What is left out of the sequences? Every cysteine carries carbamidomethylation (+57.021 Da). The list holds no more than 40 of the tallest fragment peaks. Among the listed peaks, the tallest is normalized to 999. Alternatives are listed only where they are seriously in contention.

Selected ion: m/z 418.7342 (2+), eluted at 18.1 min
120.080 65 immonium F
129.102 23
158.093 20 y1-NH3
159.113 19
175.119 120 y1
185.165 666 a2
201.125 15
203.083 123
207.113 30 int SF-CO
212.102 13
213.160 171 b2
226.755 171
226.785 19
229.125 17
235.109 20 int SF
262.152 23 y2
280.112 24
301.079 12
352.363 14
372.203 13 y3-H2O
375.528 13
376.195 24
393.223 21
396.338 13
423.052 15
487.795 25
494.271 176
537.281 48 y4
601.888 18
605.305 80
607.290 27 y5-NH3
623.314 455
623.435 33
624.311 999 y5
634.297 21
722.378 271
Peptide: LVSFQSR (90%)
Chemical formula: C37H61N11O11
Mass error: -1.6 ppm
Matched intensity: 58%
Cleavages seen: 4 of 6
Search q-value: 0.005
Neutral mass: 835.454 Da
Cleavage: one end was not made by the enzyme

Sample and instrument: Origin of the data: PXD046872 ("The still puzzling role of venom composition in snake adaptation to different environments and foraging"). The sample: material: venom (pooled per species); extract: in-solution tryptic digest (FASP); setting: wild-caught, Amazon rainforest. The peptides come from proteins digested with trypsin. Instrument | Orbitrap Exploris 480.